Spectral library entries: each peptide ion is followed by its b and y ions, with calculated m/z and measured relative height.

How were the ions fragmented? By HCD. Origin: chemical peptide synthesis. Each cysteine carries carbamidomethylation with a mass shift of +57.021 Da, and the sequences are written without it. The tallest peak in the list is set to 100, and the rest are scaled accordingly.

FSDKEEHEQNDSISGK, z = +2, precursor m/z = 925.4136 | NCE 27
204.134 36 y2
291.166 100 y3
404.250 23 y4
478.230 21 b4
491.282 79 y5
723.792 25 b12^2+
736.315 51 b6
750.850 85 y13^2+
780.334 19 b13^2+
808.363 62 y14^2+
823.850 32 b14^2+
848.411 38 y8
851.879 25 y15^2+
852.361 47 b15^2+
873.374 45 b7
977.453 51 y9
1114.512 66 y10
1130.475 25 b9
1243.555 36 y11
1244.518 36 b10
1359.545 38 b11
1372.598 36 y12
1559.661 58 b13
1646.693 26 b14

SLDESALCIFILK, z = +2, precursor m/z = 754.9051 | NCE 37
147.113 38 y1
201.123 100 b2
260.197 62 y2
316.150 73 b3
373.281 38 y3
445.193 4 b4
520.349 65 y4
633.433 19 y5
793.464 38 y6
906.548 27 y7
977.585 19 y8
1064.617 23 y9
1193.660 8 y10
1308.687 15 y11

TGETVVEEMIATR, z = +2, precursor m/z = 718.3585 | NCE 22
159.076 6 b2
175.119 3 y1
276.167 9 y2
288.119 17 b3
347.204 19 y3
389.167 12 b4
460.288 6 y4
488.235 23 b5
587.304 16 b6
591.328 11 y5
639.324 2 y11^2+
716.346 4 b7
720.371 17 y6
845.389 5 b8
849.413 54 y7
948.482 100 y8
976.429 8 b9
1047.550 21 y9
1089.513 10 b10
1148.598 18 y10
1160.550 3 b11
1261.598 3 b12

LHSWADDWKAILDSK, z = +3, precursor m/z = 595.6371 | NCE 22
147.113 4 y1
234.145 56 y2
251.150 48 b2
338.182 6 b3
349.172 3 y3
387.740 3 y7^2+
462.256 2 y4
480.779 47 y8^2+
524.262 1 b4
538.293 10 y9^2+
570.267 3 b9^2+
575.340 4 y5
605.786 5 b10^2+
631.325 3 y11^2+
646.377 13 y6
662.328 5 b11^2+
710.326 5 b6
718.870 2 b12^2+
724.364 11 y12^2+
767.880 100 y13^2+
774.472 3 y7
776.383 62 b13^2+
825.353 21 b7
836.410 4 y14^2+
1011.432 5 b8